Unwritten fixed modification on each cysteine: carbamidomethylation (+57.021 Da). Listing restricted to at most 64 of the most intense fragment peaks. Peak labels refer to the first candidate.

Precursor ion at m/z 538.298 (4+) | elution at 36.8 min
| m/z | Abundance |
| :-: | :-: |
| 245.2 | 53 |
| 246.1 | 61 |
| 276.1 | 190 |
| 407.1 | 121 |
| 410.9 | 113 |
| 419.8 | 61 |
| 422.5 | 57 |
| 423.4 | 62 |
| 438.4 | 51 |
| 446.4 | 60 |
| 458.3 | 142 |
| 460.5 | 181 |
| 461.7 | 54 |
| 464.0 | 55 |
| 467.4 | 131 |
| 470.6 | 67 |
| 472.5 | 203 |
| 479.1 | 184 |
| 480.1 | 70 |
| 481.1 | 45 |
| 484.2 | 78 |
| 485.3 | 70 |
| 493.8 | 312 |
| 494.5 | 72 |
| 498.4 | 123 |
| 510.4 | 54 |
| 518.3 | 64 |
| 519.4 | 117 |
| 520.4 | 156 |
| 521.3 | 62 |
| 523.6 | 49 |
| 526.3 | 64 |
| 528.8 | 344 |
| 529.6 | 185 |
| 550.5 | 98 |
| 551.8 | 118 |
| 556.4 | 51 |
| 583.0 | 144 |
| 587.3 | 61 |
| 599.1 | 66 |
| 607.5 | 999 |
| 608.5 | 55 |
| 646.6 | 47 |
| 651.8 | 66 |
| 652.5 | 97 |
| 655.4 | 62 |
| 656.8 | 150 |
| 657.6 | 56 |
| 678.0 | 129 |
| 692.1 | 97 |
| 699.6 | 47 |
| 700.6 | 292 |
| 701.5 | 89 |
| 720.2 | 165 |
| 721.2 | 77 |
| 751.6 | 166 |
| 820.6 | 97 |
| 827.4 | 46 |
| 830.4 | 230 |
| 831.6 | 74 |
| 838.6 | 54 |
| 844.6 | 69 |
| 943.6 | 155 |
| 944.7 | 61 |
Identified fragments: 246.1 y2; 493.8 y9++; 550.5 y10++; 607.5 y11++; 656.8 y12++; 700.6 y13++; 467.4 y13+++; 519.4 y15+++; 551.8 y16+++; 498.4 b5; 652.5 b7; 751.6 b8; 838.6 b9; 526.3 b11++; 583.0 b12++; 460.5 b10-H2O++
Hits:
#1 KGVNVPGVSVNLPGITEKDAR | probable
Monoisotopic mass: 2149.1855 Da
Intensity explained: 41%
Bonds covered: 9 of 20
Taxon: Bacillus subtilis
Measured neutral mass: 2149.163 Da

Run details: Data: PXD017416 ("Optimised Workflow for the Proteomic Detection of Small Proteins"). The analysed material came from Bacillus subtilis subsp. subtilis str. 168. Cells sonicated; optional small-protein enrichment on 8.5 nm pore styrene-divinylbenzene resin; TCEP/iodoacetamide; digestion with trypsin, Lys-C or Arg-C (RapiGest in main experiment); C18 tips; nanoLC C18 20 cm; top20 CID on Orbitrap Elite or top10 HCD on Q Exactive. Conditions of this sample: strain: 168 trp+; material: cells (intracellular proteins); extract: Arg-C digest; method: LTQ Orbitrap Elite, CID. Digestion was done with trypsin. The technique used to fragment the peptides was CID. MS2 resolution: low (0.5 m/z tolerance).